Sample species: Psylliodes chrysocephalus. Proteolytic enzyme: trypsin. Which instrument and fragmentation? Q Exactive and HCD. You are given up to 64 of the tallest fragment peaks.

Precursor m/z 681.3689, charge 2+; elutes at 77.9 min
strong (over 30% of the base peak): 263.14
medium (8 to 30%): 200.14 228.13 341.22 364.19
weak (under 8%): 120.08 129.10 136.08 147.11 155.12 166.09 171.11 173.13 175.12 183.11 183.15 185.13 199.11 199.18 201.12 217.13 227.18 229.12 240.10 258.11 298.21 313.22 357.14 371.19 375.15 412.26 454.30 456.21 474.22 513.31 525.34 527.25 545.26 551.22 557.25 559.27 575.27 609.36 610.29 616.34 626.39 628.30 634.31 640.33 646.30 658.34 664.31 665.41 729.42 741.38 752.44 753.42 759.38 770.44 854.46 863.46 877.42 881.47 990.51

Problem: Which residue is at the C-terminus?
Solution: F, that is, phenylalanine.

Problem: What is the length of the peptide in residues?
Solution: A total of 13 residues.

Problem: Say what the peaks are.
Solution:
166.09  y1 +F
263.14  y2 +P
364.19  y3 +T
228.13  b2 +NI
341.22  b3 +L
454.30  b4 +I
525.34  b5 +A
626.39  b6 +T
770.44  b8 +GS
609.36  b6-NH3
881.47  b9-H2O
200.14  a2
313.22  a3
171.11  int. TP-CO
173.13  int. VT-CO
183.11  int. VT-H2O
185.13  int. IA
199.11  int. TP
199.18  int. IL-CO
201.12  int. VT
227.18  int. IL
229.12  int. EV
298.21  int. LIA
375.15  int. TGSE
120.08  Imm-F

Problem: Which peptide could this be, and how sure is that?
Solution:
1. NILIATGSEVTPF 0.99

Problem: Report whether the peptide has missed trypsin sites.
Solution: No, none.